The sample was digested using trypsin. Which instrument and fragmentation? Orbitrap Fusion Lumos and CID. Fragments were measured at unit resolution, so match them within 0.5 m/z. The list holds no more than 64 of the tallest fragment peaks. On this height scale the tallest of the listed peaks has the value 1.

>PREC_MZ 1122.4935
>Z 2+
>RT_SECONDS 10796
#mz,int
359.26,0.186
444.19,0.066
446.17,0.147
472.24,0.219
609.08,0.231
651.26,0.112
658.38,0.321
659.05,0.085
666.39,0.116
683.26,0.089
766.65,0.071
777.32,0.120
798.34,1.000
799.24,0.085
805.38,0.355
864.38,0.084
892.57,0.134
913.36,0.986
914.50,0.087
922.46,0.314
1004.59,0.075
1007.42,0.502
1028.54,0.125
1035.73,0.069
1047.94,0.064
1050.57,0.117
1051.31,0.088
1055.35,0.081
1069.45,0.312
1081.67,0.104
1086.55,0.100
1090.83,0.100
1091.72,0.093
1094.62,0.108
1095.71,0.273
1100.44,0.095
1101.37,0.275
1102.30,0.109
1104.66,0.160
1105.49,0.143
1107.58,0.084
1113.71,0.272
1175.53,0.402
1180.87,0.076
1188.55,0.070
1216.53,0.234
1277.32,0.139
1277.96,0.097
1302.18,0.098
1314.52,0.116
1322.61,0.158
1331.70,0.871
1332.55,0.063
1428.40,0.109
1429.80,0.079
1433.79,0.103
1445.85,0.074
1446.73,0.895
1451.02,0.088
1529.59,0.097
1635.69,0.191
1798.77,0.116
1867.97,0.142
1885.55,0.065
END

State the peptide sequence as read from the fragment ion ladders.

The neutral mass calculated from the precursor m/z 1122.4935 and charge 2+ is 2242.972 Da.

y series, C-terminal residue first, counted from water plus a proton (19.018):
y? 651.26: +632.24 = residues left unassigned
y? 798.34: +147.08 = F
y? 913.36: +115.02 = D
y? 1028.54: +115.18 = D
y? 1175.53: +146.99 = F
y? 1322.61: +147.08 = F
y? 1635.69: +313.08 = residues left unassigned
y? 1798.77: +163.08 = Y
y? 1885.55: +86.78 = S
Going from the last y ion to the whole peptide (MH+): 358.43 = E with the terminal +229.16

b series, read from the N-terminus, beginning at a proton (1.007):
b1 359.26: +358.25 = E with the terminal +229.16
b2 446.17: +86.91 = S
b3 609.08: +162.91 = Y
b4 666.39: +57.31 = G
b6 922.46: +256.07 = a mass that would fit Q + Q
b7 1069.45: +146.99 = F
b8 1216.53: +147.08 = F
b9 1331.70: +115.17 = D
b10 1446.73: +115.03 = D
b? 1867.97: +421.24 = residues left unassigned
MH+ - H2O - last b ion: 358.00 = residues left unassigned

Between the cleavages of b 1867.97 and y 651.26, by the precursor mass: 274.24 = possibly C(+57.02) + N, or H + H (order not shown)

Together the steps give [TMT6plex]-ESYG[256.07 Da]FFDDF[274.24 Da][358.00 Da], with each open stretch written as its mass.

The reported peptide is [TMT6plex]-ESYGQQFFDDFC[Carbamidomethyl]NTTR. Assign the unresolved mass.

256.07 Da is QQ, whose residues add up to 256.117.
274.24 Da is C[Carbamidomethyl]N, whose residues add up to 274.074.
358.00 Da is TTR, whose residues add up to 358.196.
Total: 2242.979 Da calculated, 2242.972 Da from the precursor.

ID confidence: confident
What each peak is:
651.26	y5
798.34	y6
913.36	y7
1028.54	y8
1175.53	y9
1322.61	y10
1635.69	y13
1798.77	y14
1885.55	y15
359.26	b1
446.17	b2
609.08	b3
666.39	b4
922.46	b6
1069.45	b7
1216.53	b8
1331.70	b9
1446.73	b10
1867.97	b13
777.32	b5-NH3
1051.31	b7-H2O
1314.52	b9-NH3
1429.80	b10-NH3
1188.55	a8
1113.71	parent-H2O++
799.24	y6 M+1
914.50	y7 M+1
1332.55	b9 M+1